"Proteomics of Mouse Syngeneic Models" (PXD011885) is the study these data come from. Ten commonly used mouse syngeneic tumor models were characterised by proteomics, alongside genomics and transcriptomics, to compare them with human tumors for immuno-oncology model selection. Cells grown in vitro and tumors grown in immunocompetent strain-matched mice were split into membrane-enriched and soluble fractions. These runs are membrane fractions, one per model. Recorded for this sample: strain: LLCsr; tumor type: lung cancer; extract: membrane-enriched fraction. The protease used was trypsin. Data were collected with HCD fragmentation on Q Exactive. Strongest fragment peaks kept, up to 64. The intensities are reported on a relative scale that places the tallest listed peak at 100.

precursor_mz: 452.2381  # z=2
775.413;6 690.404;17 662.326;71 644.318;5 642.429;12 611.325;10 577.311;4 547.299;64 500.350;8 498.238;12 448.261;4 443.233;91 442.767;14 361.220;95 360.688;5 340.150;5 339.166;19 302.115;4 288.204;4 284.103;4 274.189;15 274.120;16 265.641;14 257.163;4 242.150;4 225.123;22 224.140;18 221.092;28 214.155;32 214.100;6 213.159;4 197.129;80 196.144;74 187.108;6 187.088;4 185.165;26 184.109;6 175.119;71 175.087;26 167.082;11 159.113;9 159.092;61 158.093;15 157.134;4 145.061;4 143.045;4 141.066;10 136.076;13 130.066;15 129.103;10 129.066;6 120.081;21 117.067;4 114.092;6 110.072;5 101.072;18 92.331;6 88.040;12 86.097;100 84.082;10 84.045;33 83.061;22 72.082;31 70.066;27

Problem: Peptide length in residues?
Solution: Its length is 7 residues.

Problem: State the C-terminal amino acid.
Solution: Arginine, written R.

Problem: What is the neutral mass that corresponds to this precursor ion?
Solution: 902.462 Da, found by subtracting 1.00728 from the m/z and multiplying the difference by 2.

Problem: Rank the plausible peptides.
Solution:
* QLDWSVR (0.99)

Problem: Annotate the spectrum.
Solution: y1 at 175.119 | y2 at 274.189 | y3 at 361.220 | y4 at 547.299 | y5 at 662.326 | y6 at 775.413 | b2 at 242.150 | y1-NH3 at 158.093 | y2-NH3 at 257.163 | y4-NH3++ at 265.641 | y5-H2O at 644.318 | b2-H2O at 224.140 | b2-NH3 at 225.123 | b3-H2O at 339.166 | b3-NH3 at 340.150 | a1 at 101.072 | a2 at 214.155 | prec-H2O++ at 443.233 | int. SV-CO at 159.113 | int. SV at 187.108 | int. WS at 274.120 | int. DW at 302.115 | imm(V) at 72.082 | imm(Q-NH3) at 84.045 | imm(L/I) at 86.097 | imm(D) at 88.040 | imm(W) at 159.092

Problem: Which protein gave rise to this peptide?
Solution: Ceramide synthase 5 (Cers5, Q9D6K9), residues 114 to 120.

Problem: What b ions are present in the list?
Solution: b2.

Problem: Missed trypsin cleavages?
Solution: Missed cleavages: none.

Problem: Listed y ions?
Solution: y1, y2, y3, y4, y5 and y6.